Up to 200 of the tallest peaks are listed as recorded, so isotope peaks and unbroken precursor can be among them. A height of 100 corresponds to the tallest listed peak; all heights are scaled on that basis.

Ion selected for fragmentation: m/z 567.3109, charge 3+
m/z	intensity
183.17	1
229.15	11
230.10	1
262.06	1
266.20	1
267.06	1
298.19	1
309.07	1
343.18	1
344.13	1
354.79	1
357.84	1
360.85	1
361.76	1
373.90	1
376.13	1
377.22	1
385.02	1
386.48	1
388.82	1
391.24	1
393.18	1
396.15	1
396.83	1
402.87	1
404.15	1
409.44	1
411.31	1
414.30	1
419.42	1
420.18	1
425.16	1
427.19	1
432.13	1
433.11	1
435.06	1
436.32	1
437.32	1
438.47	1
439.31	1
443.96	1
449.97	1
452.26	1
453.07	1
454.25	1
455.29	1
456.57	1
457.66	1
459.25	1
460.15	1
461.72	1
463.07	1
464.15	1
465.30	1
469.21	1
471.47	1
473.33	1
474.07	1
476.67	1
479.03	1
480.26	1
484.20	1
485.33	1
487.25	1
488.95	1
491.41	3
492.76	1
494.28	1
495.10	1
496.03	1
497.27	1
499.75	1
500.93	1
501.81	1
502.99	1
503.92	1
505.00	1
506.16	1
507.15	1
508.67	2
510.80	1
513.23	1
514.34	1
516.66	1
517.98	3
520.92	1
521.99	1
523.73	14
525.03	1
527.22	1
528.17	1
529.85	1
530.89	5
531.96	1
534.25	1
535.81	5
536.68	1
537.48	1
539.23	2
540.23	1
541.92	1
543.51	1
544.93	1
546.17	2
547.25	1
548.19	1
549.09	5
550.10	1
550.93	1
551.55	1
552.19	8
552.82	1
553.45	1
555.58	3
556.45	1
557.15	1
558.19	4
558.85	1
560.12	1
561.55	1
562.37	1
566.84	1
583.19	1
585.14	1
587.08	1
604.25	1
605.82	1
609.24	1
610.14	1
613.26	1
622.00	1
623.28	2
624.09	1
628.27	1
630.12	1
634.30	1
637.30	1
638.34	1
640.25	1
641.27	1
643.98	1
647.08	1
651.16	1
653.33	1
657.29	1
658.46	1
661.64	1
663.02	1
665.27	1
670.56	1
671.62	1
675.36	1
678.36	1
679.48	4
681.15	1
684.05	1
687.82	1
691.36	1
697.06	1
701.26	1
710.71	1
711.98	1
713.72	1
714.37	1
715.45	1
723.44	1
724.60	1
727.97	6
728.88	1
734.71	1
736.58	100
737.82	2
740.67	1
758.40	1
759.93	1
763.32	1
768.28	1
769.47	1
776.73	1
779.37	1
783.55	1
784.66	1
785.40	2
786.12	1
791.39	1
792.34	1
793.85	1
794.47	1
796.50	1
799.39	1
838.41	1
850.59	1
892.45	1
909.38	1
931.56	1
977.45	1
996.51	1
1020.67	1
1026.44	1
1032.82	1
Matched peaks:
y2 229.15
b12³⁺ 523.73
b10²⁺ 679.48
b11²⁺ 736.58
b12²⁺ 785.40
Putative peptide: (+229.16)-ETYPALRPEANPL (prob. 85%); or another sequence or form (prob. 15%)
Modified residues: a TMT 6/10/11-plex tag on the N-terminus | Formula: C74[13C]4H123N18[15N]O23 | Monoisotopic mass: 1698.9144 Da | Error: -2.1 ppm | Intensity explained: 55% | Cleavages seen: 3 of 12 | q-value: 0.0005 | Measured neutral mass: 1698.911 Da | Termini: one end was not made by the enzyme

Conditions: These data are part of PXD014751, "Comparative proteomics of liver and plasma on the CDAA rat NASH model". Species sampled: Rattus norvegicus. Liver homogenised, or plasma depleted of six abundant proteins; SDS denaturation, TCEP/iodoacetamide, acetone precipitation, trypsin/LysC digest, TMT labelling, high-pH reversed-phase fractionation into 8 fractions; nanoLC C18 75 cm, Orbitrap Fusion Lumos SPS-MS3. The proteins were cleaved with trypsin. MS2 spectra: CID, acquired on Orbitrap Fusion Lumos. Fragments were measured at unit resolution, so match them within 0.5 m/z.